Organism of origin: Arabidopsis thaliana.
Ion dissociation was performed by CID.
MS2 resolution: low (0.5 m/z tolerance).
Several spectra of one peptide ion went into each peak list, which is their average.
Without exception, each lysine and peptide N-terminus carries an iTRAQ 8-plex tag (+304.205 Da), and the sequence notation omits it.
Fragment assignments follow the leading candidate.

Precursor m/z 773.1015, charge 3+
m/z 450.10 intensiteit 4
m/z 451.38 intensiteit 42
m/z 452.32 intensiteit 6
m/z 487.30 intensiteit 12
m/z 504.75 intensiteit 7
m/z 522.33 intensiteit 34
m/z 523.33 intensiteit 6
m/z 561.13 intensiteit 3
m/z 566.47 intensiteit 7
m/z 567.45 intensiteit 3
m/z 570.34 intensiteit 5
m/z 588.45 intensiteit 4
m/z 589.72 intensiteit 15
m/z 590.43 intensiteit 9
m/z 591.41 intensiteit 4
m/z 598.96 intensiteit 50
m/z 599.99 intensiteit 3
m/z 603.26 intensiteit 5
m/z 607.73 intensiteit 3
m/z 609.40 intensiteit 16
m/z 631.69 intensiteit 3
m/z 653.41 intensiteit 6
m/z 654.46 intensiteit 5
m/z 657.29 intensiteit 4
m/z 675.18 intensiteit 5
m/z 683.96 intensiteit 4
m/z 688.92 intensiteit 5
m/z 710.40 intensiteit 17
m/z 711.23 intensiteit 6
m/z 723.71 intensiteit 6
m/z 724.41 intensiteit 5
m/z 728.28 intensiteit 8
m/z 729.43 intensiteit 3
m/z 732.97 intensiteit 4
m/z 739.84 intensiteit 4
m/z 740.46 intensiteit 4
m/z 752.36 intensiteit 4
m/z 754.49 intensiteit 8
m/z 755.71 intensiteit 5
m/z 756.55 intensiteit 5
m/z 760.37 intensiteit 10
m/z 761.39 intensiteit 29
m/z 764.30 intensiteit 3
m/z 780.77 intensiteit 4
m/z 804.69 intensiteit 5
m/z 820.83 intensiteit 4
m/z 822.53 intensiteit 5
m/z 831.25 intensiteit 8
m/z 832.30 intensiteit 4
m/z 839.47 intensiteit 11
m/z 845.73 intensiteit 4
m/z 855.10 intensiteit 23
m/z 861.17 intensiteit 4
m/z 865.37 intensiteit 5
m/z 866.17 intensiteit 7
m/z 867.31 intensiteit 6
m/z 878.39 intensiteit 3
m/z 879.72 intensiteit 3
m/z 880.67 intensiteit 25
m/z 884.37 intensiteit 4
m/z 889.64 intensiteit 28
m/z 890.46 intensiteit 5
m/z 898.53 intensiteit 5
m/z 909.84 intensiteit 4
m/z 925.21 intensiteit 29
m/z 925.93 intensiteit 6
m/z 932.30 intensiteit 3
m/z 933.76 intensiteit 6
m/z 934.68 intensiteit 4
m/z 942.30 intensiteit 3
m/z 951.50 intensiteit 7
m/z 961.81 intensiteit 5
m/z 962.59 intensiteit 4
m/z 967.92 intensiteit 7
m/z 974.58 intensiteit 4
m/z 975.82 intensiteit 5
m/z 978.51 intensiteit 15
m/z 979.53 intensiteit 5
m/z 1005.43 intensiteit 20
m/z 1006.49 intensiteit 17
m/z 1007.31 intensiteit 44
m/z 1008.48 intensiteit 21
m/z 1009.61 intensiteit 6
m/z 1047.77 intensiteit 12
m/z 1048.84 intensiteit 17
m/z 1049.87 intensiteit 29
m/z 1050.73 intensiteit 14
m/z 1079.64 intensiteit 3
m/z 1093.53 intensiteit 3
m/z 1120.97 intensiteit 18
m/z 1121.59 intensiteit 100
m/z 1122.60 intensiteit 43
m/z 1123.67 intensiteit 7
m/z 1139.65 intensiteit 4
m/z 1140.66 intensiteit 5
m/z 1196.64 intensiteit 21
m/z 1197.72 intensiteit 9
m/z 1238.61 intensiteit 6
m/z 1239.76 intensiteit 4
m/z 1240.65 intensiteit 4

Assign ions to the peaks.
{"451.38": "y1", "522.33": "y2", "609.40": "y3", "710.40": "y4", "839.47": "y5", "1196.64": "y8", "598.96": "y8^2", "951.50": "b6", "1121.59": "b8", "855.10": "b13^2", "925.21": "b15-H2O^2", "889.64": "b14-H2O^2 or y14-NH3^2", "452.32": "y1 M+1", "711.23": "y4 M+1", "1122.60": "b8 M+1", "1197.72": "y8 M+1"}

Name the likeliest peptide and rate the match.
1) AFADELGIPFLETSAK (prob. 0.99)

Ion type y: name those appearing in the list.
y1, y2, y3, y4, y5 and y8.